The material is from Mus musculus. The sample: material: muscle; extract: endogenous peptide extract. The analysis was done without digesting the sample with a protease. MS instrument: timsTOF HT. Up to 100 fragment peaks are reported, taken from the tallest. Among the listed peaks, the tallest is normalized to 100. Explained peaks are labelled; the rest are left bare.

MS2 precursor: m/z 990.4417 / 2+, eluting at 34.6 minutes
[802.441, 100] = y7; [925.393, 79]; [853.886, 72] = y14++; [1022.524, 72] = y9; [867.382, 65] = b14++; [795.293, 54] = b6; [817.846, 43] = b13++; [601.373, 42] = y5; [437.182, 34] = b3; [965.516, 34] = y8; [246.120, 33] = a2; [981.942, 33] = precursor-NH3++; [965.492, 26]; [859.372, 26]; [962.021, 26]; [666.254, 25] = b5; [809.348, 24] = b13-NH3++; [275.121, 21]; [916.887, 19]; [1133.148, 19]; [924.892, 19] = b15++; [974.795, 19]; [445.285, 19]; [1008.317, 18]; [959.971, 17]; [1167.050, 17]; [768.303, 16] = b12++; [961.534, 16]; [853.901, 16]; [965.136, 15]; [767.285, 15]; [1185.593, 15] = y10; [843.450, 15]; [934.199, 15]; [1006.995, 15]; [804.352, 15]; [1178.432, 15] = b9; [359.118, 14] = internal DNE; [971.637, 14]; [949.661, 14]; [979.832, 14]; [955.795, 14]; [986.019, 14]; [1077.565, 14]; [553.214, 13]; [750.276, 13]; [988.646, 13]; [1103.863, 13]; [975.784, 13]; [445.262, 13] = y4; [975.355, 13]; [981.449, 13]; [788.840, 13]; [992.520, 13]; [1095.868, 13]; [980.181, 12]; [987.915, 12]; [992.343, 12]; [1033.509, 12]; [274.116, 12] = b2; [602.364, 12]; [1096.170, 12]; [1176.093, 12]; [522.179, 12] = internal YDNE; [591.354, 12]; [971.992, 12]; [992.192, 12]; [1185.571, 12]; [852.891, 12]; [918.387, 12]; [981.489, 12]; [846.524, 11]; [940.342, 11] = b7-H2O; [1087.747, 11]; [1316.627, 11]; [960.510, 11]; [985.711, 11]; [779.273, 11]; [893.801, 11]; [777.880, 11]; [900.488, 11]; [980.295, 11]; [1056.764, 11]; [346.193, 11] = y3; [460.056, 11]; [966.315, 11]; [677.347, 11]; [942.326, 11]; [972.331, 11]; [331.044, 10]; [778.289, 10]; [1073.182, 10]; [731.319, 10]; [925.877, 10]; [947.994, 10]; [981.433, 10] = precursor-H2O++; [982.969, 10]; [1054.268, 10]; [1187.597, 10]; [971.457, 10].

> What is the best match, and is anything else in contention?
SWYDNEYGYSNRVVDL (prob. 0.99)

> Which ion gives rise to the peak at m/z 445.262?
m/z 445.262: y4, the last 4 residues (VVDL), charge 1+.

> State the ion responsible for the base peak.
The peak at m/z 802.441 is the ion y7, which here means the last 7 residues (SNRVVDL), charge 1+.

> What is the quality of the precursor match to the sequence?
theoretical_mz=990.4421; error=-0.4 ppm.